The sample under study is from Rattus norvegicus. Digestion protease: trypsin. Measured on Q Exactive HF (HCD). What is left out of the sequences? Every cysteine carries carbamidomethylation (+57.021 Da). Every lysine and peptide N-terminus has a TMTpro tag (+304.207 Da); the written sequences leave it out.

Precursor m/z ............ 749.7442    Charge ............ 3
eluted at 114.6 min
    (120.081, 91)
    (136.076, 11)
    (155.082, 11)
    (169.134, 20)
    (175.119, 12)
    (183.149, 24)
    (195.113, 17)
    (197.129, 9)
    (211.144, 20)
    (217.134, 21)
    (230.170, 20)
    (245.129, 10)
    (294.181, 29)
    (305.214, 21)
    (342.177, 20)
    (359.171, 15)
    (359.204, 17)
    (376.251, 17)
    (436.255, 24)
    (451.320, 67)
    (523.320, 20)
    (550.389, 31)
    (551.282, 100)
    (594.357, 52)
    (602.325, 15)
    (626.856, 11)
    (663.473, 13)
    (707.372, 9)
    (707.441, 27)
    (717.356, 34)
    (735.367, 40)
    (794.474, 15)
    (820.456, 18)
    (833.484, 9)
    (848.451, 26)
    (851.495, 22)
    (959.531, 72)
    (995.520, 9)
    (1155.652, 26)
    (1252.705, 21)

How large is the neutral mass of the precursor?
In daltons, 2246.211, from (m/z − 1.00728) × 3.

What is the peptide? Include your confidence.
1) MDPSLFPPVPLFSGVPSR (confidence 0.99)

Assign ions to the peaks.
- 551.28: b2
- 120.08: imm F
- 959.53: y9
- 735.37: b4
- 717.36: b4-H2O
- 294.18: internal PPV
- 1155.65: y11
- 848.45: b5
- 436.26: b1
- 183.15: internal PL-CO
- 305.21: whole tag
- 217.13: internal FP-CO
- 1252.71: y12
- 211.14: internal PL
- 169.13: internal PV-CO
- 342.18: y3-NH3
- 820.46: a5
- 195.11: internal PP
- 359.20: y3
- 602.33: y6
- 175.12: y1
- 626.86: y12++
- 245.13: internal FP
- 707.37: a4
- 995.52: b6
- 197.13: internal PV
Probable co-eluting peptide: AFAISGPFNVQFLVK (3+), giving y1 451.32, b2 523.32, y2 550.39, b3 594.36, y3 663.47, b4 707.44, b5 794.47, b6 851.50